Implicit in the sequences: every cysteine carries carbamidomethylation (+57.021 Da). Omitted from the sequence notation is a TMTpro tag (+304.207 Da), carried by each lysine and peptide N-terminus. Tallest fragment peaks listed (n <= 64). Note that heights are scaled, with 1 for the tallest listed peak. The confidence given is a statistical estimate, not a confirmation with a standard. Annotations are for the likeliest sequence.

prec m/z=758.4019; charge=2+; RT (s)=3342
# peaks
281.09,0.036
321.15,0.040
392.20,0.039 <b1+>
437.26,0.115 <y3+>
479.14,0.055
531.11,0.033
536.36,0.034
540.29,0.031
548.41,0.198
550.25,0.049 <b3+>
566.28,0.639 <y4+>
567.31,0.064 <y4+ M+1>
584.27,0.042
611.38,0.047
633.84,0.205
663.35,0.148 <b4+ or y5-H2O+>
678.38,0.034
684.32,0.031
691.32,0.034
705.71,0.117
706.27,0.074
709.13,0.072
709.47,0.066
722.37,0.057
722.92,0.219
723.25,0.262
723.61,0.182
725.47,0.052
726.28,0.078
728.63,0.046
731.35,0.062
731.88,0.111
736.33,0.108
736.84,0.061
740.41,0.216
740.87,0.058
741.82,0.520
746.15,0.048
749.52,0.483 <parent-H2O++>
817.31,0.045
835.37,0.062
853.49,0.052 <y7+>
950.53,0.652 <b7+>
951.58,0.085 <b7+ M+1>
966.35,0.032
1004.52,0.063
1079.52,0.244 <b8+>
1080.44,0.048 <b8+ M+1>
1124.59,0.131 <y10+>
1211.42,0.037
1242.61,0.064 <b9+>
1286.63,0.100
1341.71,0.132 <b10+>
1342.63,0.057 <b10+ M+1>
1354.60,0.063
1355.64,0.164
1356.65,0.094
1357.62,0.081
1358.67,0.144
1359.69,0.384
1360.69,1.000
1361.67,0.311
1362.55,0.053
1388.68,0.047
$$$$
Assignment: SGTLTADEYVR [high, 99%]
Modifications: only the fixed ones
Mass error: -0.6 ppm
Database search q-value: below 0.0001
Precursor neutral mass: 1514.789 Da
Residues the ladder does not order: G2-T3, T5-D7

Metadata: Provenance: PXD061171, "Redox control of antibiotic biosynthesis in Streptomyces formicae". The analysed material came from Streptomyces formicae. Conditions of this sample: material: whole-cell biomass; medium: SFM agar; time: 5 days growth. Digested with trypsin. Instrument = Orbitrap Eclipse; fragmentation = CID. Fragments were measured at unit resolution, so match them within 0.5 m/z.